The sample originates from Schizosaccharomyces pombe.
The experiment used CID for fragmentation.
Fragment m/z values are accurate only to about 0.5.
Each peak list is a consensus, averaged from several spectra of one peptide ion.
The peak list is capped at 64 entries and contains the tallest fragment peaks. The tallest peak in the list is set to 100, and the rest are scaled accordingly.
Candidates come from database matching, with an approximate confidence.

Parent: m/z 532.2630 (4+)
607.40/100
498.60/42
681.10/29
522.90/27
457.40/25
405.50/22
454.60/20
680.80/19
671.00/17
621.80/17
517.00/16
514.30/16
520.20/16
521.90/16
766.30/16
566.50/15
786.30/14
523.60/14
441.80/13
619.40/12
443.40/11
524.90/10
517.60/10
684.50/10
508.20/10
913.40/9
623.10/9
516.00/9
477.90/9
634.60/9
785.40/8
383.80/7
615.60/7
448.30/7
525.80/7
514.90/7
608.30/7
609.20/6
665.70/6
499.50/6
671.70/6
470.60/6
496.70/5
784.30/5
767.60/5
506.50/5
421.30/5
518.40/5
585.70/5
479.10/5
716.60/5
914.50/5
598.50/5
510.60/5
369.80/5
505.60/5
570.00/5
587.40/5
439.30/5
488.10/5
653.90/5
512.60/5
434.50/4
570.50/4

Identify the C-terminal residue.
R, that is, arginine.

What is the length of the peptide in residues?
Length: 18 residues.

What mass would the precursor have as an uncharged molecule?
2125.023 Da, obtained as 4 × (m/z − 1.00728).

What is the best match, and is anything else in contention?
1. LHEVSEAFFALDEQHTPR: confident, 99%

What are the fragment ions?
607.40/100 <y10^2>
498.60/42 <y8^2>
681.10/29 <y11^2>
522.90/27 <n/a>
457.40/25 <b8^2>
405.50/22 <y10^3>
454.60/20 <n/a>
680.80/19 <n/a>
671.00/17 <n/a>
621.80/17 <n/a>
517.00/16 <n/a>
514.30/16 <n/a>
520.20/16 <n/a>
521.90/16 <b9-18^2>
766.30/16 <b7>
566.50/15 <b10^2>
786.30/14 <n/a>
523.60/14 <n/a>
441.80/13 <y7^2>
619.40/12 <n/a>
443.40/11 <n/a>
524.90/10 <n/a>
517.60/10 <n/a>
684.50/10 <n/a>
508.20/10 <n/a>
913.40/9 <b8>
623.10/9 <b11^2>
516.00/9 <n/a>
477.90/9 <n/a>
634.60/9 <n/a>
785.40/8 <n/a>
383.80/7 <n/a>
615.60/7 <n/a>
448.30/7 <n/a>
525.80/7 <n/a>
514.90/7 <n/a>
608.30/7 <n/a>
609.20/6 <n/a>
665.70/6 <n/a>
499.50/6 <n/a>
671.70/6 <n/a>
470.60/6 <n/a>
496.70/5 <n/a>
784.30/5 <n/a>
767.60/5 <n/a>
506.50/5 <n/a>
421.30/5 <n/a>
518.40/5 <n/a>
585.70/5 <n/a>
479.10/5 <n/a>
716.60/5 <y12^2>
914.50/5 <b8 iso1>
598.50/5 <n/a>
510.60/5 <n/a>
369.80/5 <n/a>
505.60/5 <n/a>
570.00/5 <n/a>
587.40/5 <n/a>
439.30/5 <n/a>
488.10/5 <n/a>
653.90/5 <n/a>
512.60/5 <n/a>
434.50/4 <n/a>
570.50/4 <n/a>

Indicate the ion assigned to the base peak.
Identity of m/z 607.40: y10^2 - the last 10 residues (FALDEQHTPR), charge 2+.

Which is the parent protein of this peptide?
Vacuolar protein sorting-associated protein 9b (vps902, O94388), residues 173 to 190.

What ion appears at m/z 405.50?
The peak at m/z 405.50 is y10^3: the last 10 residues (FALDEQHTPR), charge 3+.